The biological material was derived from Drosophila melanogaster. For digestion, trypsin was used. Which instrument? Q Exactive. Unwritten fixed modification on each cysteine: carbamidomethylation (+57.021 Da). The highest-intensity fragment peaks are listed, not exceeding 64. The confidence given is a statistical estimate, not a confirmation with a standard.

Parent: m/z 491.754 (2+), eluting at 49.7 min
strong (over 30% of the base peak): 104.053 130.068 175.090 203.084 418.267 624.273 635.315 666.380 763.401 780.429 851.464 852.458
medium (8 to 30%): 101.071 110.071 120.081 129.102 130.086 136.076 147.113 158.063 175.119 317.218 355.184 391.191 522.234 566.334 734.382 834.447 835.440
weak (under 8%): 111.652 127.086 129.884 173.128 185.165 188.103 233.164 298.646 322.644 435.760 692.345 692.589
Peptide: MANTFTGLK [0.99]
Share of listed intensity explained: 56%
Backbone bonds with an ion: 6 of 8
Source protein: AT05261p (CG31652, Q58CJ1)
Residues: 200-208
Species: Drosophila melanogaster
Residues the ladder does not order: T4-F5, G7-L8
Matched peaks:
  147.113 y1
  317.218 y3
  418.267 y4
  666.380 y6
  780.429 y7
  851.464 y8
  203.084 b2
  129.102 y1-H2O
  130.086 y1-NH3
  763.401 y7-NH3
  175.090 a2
  104.053 imm(M)
  120.081 imm(F)
Likely co-fragmented peptide: DKQDHIVIMSER, charge 3, m/z 490.92; its peaks: y1 175.119, y3 391.191, y4 522.234, b5 624.273, y5 635.315, y6 734.382